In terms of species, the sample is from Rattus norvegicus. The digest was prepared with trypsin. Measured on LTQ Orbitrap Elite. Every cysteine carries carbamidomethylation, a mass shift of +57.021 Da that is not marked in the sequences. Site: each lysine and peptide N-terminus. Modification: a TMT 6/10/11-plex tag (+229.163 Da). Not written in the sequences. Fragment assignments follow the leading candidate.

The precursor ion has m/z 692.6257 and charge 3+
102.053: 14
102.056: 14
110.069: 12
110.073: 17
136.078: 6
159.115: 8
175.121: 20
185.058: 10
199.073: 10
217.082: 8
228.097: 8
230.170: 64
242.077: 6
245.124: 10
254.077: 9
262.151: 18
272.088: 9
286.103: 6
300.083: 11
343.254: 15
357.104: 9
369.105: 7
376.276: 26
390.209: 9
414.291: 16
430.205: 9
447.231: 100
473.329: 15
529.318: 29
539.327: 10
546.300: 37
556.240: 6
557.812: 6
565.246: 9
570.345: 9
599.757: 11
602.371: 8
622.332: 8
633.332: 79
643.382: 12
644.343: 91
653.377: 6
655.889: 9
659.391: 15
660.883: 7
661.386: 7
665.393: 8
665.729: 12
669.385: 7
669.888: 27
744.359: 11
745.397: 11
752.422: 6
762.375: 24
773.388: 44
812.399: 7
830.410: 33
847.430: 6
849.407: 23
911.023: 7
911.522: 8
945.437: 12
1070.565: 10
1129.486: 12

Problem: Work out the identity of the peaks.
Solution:
175.121 y1
262.151 y2
390.209 y3
447.231 y4
546.300 y5
633.332 y6
762.375 y7
849.407 y8
343.254 b1
414.291 b2
529.318 b3
644.343 b4
773.388 b5
830.410 b6
945.437 b7
245.124 y2-NH3
430.205 y4-NH3
744.359 y7-H2O
812.399 b6-H2O
1129.486 b9-H3PO4
745.397 a5
199.073 internal SE-H2O
217.082 internal SE
102.056 Imm-E
230.170 intact tag

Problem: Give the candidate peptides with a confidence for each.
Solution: LADDEGDS(+79.97)DSESVGQSR [confident]

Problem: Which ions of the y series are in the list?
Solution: y1, y2, y3, y4, y5, y6, y7 and y8.

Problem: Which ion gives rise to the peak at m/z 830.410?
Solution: Ion b6 is the peak at m/z 830.410: the first 6 residues (LADDEG), charge 1+.

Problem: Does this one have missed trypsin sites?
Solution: Missed cleavages: none.